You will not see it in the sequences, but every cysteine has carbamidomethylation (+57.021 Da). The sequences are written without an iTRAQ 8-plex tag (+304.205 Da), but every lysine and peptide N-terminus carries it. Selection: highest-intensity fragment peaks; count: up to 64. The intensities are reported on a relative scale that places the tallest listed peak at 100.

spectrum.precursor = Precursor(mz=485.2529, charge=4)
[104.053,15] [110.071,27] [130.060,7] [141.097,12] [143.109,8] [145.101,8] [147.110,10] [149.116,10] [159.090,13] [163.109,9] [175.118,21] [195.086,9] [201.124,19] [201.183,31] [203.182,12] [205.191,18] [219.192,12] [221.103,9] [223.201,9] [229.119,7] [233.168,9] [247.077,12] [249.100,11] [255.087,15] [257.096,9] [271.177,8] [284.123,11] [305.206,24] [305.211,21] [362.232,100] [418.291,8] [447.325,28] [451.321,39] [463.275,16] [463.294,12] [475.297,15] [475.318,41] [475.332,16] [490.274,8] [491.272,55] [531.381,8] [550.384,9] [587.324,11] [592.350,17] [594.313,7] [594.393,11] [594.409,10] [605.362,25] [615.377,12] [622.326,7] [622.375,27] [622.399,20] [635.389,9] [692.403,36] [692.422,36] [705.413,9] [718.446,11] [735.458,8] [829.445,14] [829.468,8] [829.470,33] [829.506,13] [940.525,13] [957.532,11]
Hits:
1. GEMMDLQHGSLFLR	confident
Mods: only the fixed ones | Elemental formula: C77[13C]7H136N23[15N]O24S2 | Precursor error: +1.0 ppm | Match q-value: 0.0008 | Protein: L-lactate dehydrogenase (LDHA, A0ABI7YCM0) | Residues: 89-102 | Protein's organism: Felis catus | Observed mass: 1936.982 Da | Residues whose order the peaks leave open: M4-L6, S10-L13
Annotated peaks:
imm. M	104.053
imm. H	110.071
y1	175.118
y2-NH3	271.177
cleaved tag	305.211
b1	362.232
a2	463.275
b2	491.272
a3	594.313
b3	622.326
y5	635.389
y6	692.403
y7	829.468
y8	957.532

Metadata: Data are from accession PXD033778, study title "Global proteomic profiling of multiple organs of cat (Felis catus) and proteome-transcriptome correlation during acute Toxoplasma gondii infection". Organism(s): Felis catus. Recorded for this sample: time: 7 days post-infection. The proteins were cleaved with trypsin. Source instrument: TripleTOF 5600.